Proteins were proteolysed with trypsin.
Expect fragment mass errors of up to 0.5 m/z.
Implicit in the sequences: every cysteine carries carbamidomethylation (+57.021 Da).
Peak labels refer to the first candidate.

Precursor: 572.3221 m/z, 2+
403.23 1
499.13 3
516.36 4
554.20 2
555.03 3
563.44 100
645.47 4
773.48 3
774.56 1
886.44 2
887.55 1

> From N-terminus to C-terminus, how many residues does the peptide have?
Residue count: 9.

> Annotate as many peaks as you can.
y3 +VER 403.23; y4 +L 516.36; y5 +E 645.47; y6 +K 773.48; y7 +I 886.44; precursor-H2O++ 563.44; y6 iso1 774.56; y7 iso1 887.55

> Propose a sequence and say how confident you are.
{"EQIKELVER": "99%"}

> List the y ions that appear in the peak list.
y3, y4, y5, y6 and y7.

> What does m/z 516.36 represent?
Ion y4 is the peak at m/z 516.36: the last 4 residues (LVER), charge 1+.

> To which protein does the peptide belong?
TSC22 domain family protein 2 (TSC22D2, O75157), residues 714 to 722.

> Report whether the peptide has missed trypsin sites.
Cleavage was missed after K4, for a total of 1.